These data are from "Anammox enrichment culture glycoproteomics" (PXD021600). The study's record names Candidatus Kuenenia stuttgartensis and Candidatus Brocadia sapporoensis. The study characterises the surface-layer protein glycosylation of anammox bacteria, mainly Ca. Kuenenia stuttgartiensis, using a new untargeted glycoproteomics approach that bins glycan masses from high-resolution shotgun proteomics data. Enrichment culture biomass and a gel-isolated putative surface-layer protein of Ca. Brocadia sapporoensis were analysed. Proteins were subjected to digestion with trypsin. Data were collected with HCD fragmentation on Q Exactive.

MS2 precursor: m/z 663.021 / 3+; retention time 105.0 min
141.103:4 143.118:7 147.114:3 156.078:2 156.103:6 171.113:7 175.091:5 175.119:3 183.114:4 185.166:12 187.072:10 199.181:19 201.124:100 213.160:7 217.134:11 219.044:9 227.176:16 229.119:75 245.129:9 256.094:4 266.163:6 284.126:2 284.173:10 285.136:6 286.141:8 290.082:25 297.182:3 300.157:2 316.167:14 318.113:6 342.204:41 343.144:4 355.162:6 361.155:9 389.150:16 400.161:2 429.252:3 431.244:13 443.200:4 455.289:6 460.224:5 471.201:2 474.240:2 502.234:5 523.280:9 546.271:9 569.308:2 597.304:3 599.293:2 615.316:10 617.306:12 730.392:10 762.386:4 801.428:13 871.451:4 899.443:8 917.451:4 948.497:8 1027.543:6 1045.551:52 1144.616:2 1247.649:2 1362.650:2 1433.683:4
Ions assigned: 147.114 is y1 +K; 284.173 is y2 +H; 431.244 is y3 +F; 546.271 is y4 +D; 617.306 is y5 +A; 730.392 is y6 +L; 801.428 is y7 +A; 948.497 is y8 +F; 1045.551 is y9 +P; 523.280 is y9++; 1144.616 is y10 +V; 1362.650 is y12 +DC; 1433.683 is y13 +A; 229.119 is b2 +DI; 342.204 is b3 +L; 455.289 is b4 +L; 266.163 is y2-H2O; 599.293 is y5-H2O; 1027.543 is y9-H2O; 615.316 is y11-H2O++; 871.451 is y16-NH3++; 201.124 is a2; 143.118 is int(VA-CO); 171.113 is int(VA); 185.166 is int(LV-CO); 187.072 is int(AD); 199.181 is int(IL-CO); 213.160 is int(LV); 217.134 is int(PF-CO); 219.044 is int(DC); 227.176 is int(IL); 245.129 is int(PF); 285.136 is int(FH); 286.141 is int(VAD); 290.082 is int(ADC); 300.157 is int(LAD); 316.167 is int(PFA); 318.113 is int(DCV); 389.150 is int(VADC); 400.161 is int(DFH); 429.252 is int(PFAL); 471.201 is int(ADFH)
Interpretation: DILLVADCVPFALADFHK - 0.99
PTMs: none | Molecular formula: C93H143N21O25S | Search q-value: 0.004 | Protein: 4Fe-4S ferredoxin (KsCSTR_40350, Q1Q7P0) | Taxon: Kuenenia stuttgartiensis | Stretches of unproven order: D1-I2, D7-C8